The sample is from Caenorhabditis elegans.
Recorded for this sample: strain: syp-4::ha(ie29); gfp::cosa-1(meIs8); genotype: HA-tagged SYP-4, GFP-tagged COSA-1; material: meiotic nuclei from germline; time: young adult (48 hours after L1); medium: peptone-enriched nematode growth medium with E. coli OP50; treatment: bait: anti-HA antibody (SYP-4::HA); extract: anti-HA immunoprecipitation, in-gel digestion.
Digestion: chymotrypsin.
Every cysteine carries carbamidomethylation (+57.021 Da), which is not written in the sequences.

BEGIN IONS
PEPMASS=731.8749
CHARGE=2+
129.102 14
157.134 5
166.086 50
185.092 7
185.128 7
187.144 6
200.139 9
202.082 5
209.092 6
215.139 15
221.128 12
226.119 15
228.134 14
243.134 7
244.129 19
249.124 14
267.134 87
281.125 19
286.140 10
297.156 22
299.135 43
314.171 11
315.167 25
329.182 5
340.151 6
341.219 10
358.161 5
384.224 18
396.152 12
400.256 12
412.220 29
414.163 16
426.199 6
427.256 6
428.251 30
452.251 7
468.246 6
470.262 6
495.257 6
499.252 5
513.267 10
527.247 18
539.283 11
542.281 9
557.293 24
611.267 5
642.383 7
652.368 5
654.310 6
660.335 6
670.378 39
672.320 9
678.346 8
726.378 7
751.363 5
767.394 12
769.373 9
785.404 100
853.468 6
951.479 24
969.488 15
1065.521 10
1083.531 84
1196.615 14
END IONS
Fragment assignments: 166.086 (y1 +F), 267.134 (y2 +T), 678.346 (y6), 244.129 (b2 +DK), 315.167 (b3 +A), 428.251 (b4 +I), 557.293 (b5 +E), 670.378 (b6 +L), 785.404 (b7 +D), 969.488 (b9 +PS), 1083.531 (b10 +N), 1196.615 (b11 +I), 249.124 (y2-H2O), 660.335 (y6-H2O), 226.119 (b2-H2O), 297.156 (b3-H2O), 539.283 (b5-H2O), 652.368 (b6-H2O), 767.394 (b7-H2O), 951.479 (b9-H2O), 1065.521 (b10-H2O), 400.256 (a4), 642.383 (a6), 157.134 (int(AI-CO)), 185.092 (int(PS)), 185.128 (int(AI)), 187.144 (int(IT-CO)), 200.139 (int(KA)), 202.082 (int(SN)), 215.139 (int(IT)), 228.134 (int(NI)), 243.134 (int(IE)), 281.125 (int(PSN-H2O)), 299.135 (int(PSN)), 314.171 (int(AIE)), 329.182 (int(NIT)), 340.151 (int(ELD-H2O)), 358.161 (int(ELD)), 412.220 (int(PSNI)), 414.163 (int(DPSN)), 427.256 (int(AIEL)), 513.267 (int(PSNIT))
Call: DKAIELDPSNITF
Confidence: confident
Modifications: none
Calculated monoisotopic mass: 1461.7351 Da
Precursor mass error: +0.1 ppm
Cleavages seen: 10 of 12
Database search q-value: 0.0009
Source protein: Stress-induced-phosphoprotein 1 (sti-1, O16259)
Order not fixed by the main ion series: D1-K2, P8-S9